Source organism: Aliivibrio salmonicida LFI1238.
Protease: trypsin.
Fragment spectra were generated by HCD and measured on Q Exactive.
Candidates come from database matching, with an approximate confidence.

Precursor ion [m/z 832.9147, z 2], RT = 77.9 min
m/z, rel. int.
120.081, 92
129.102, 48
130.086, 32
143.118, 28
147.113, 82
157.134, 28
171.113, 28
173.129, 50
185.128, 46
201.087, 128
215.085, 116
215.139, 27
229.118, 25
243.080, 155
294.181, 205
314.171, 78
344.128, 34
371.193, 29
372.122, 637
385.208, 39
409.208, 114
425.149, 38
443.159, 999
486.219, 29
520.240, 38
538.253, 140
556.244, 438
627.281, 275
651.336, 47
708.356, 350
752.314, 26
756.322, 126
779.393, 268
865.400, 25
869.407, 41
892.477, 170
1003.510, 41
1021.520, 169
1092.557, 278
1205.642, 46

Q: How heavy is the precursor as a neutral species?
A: 1663.815 Da = 2 × (m/z − 1.00728).

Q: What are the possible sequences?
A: C(cam)VEALAEIAGIEDFK
Estimated probability: 99%
Also possible: nothing close

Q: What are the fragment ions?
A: 120.081 -> imm(F), 129.102 -> y(1)-H2O, 130.086 -> y(1)-NH3, 147.113 -> y(1), 294.181 -> y(2), 314.171 -> internal-EAL, 371.193 -> internal-EIAG, 385.208 -> internal-EALA, 409.208 -> y(3), 520.240 -> y(4)-H2O, 538.253 -> y(4), 651.336 -> y(5), 708.356 -> y(6), 779.393 -> y(7), 892.477 -> y(8), 1003.510 -> y(9)-H2O, 1021.520 -> y(9), 1092.557 -> y(10), 1205.642 -> y(11)

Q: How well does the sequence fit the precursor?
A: +1.3 ppm, based on a calculated m/z of 832.9136.